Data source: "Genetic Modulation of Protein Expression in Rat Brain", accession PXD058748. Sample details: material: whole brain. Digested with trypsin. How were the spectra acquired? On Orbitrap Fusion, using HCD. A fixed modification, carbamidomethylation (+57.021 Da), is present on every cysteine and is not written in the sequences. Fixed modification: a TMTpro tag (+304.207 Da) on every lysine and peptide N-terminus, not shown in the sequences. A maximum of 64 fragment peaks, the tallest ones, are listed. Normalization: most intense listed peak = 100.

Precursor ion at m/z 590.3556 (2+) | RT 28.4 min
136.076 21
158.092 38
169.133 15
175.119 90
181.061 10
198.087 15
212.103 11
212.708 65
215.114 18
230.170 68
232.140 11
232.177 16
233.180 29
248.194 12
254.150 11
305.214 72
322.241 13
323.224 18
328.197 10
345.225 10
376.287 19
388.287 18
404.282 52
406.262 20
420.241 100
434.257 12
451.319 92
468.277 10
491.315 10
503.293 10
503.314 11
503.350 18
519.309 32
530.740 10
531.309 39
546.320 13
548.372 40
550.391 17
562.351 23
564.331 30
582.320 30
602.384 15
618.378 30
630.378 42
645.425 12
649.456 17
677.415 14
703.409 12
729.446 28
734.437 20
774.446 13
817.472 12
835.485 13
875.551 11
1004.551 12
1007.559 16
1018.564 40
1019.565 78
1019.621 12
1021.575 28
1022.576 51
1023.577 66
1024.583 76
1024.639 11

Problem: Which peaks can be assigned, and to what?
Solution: [(175.12, "y_1"), (232.14, "y_2"), (345.23, "y_3"), (503.29, "y_5"), (703.41, "y_7"), (774.45, "y_8"), (406.26, "b_1"), (564.33, "b_3"), (677.42, "b_4"), (734.44, "b_5"), (835.49, "b_6"), (158.09, "y_1-NH3"), (215.11, "y_2-NH3"), (328.20, "y_3-NH3"), (546.32, "b_3-H2O"), (817.47, "b_6-H2O"), (305.21, "whole tag")]

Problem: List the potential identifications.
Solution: TASIGTLGR
P(correct): 0.99
Also possible: n/a

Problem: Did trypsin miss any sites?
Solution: Count: 0.

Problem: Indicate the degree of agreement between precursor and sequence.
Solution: Expected m/z 590.3545; deviation +1.9 ppm.

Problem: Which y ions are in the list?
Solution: y1, y2, y3, y5, y7 and y8.